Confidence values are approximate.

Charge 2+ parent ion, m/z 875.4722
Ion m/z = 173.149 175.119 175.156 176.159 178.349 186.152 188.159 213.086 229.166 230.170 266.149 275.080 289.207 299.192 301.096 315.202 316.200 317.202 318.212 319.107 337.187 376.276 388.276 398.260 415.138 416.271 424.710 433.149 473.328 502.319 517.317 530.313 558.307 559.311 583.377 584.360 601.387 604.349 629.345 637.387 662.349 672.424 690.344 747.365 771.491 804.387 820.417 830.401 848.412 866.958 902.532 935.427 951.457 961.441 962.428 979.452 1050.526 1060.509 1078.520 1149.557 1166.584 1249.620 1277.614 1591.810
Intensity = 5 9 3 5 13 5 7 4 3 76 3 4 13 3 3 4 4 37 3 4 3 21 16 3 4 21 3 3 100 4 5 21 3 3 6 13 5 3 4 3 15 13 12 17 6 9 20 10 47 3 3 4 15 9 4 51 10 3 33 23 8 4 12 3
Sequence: (tmt)-SVNC(cam)GTMVAQPK(tmt) (0.99)
Molecular formula: C68[13C]8H130N18[15N]2O22S2; Calculated monoisotopic mass: 1748.9319 Da; Bond coverage: 11 of 11; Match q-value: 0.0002; Stretches of unproven order: none
Annotated peaks:
- 473.33: y2
- 230.17: tag ion
- 979.45: b7
- 848.41: b6
- 317.20: b1
- 1078.52: b8
- 1149.56: b9
- 416.27: b2
- 376.28: y1
- 530.31: b3
- 820.42: a6
- 747.37: b5
- 388.28: a2
- 951.46: a7
- 662.35: a4
- 584.36: y3-NH3
- 289.21: a1
- 672.42: y4
- 1277.61: b10
- 690.34: b4
- 1050.53: a8
- 830.40: b6-H2O
- 961.44: b7-H2O
- 583.38: y3-H2O
- 771.49: y5
- 601.39: y3
- 319.11: C(cam)GT internal
- 1249.62: a10
- 502.32: a3
- 962.43: b7-NH3
- 275.08: NC(cam) internal
- 902.53: y6
- 398.26: b2-H2O
- 433.15: NC(cam)GT internal
- 301.10: C(cam)GT-H2O internal
- 866.96: precursor-NH3++
- 1060.51: b8-H2O

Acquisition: Species listed for the study: Homo sapiens and Mus musculus. Sample conditions: material: patient-derived xenograft tumor; clinical group: ER-positive breast cancer; fraction: 04. Proteolytic enzyme: trypsin. The peptide ions were fragmented by HCD; the mass spectrometer was LTQ Orbitrap.